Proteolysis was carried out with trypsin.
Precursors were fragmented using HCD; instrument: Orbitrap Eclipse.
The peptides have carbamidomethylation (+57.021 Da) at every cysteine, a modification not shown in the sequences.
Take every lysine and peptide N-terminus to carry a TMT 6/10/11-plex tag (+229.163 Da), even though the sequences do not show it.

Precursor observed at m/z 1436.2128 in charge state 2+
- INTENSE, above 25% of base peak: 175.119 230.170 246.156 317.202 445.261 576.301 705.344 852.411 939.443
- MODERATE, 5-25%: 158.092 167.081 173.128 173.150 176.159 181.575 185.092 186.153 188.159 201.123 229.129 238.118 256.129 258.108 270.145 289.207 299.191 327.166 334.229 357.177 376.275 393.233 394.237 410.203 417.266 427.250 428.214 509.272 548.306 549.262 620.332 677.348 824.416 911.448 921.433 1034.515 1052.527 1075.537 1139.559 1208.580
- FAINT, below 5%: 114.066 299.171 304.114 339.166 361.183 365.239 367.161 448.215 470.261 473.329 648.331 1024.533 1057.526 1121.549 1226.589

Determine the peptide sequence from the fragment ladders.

Precursor m/z 1436.2128 at 2+ works out to 2870.411 Da neutral mass.

y ladder as read from the C-terminus, with water plus a proton (19.018) as the base:
y1 175.119: +156.101 = R
y2 246.156: +71.037 = A
y3 361.183: +115.027 = D
y4 448.215: +87.032 = S
y5 549.262: +101.047 = T
y6 648.331: +99.069 = V
y ion 1075.537: +427.206 = a stretch of undetermined residues
Step from the final y ion to the whole peptide (MH+): 1795.88 = a stretch of undetermined residues

b series, N-terminal residue first, counted from a proton (1.007):
b1 317.202: +316.195 = S with the terminal +229.16
b2 445.261: +128.059 = Q
b3 576.301: +131.040 = M
b4 705.344: +129.043 = E
b5 852.411: +147.067 = F
b6 939.443: +87.032 = S
b7 1052.527: +113.084 = L/I
b8 1139.559: +87.032 = S
b9 1226.589: +87.030 = S

The complement of y 1075.537 lies 570.30 from b 1226.589: a stretch of undetermined residues

Together the steps give SQMEFSLSS<570.30><427.206>VTSDAR, with each open stretch written as its mass. Read L as L or I.

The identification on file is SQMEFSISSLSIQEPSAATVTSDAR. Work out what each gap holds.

Gap 570.30 -> LSIQE (570.301)
Gap 427.206 -> PSAAT (427.207)
Whole peptide: calculated 2870.417 Da, measured 2870.411.

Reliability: firm
Explained peaks:
y2	246.156
tag ion	230.170
b2	445.261
b4	705.344
b1	317.202
b6	939.443
b5	852.411
y1	175.119
b3	576.301
y11	1075.537
a3	548.306
a4	677.348
a2	417.266
a1	289.207
a5	824.416
b6-H2O	921.433
y1-NH3	158.092
y2-NH3	229.129
internal PSA	256.129
internal SI-CO	173.128
a6	911.448
internal PSA-H2O	238.118
b7	1052.527
b2-H2O	427.250
internal SI	201.123
internal PSAA	327.166
b9-H2O	1208.580
internal PS-H2O	167.081
b8	1139.559
internal PSAAT	428.214
internal PS	185.092
b7-H2O	1034.515
internal QE	258.108
y5	549.262
b9	1226.589
y11-H2O	1057.526
y6	648.331
y4	448.215
internal TSD	304.114
a7	1024.533
y3	361.183
b8-H2O	1121.549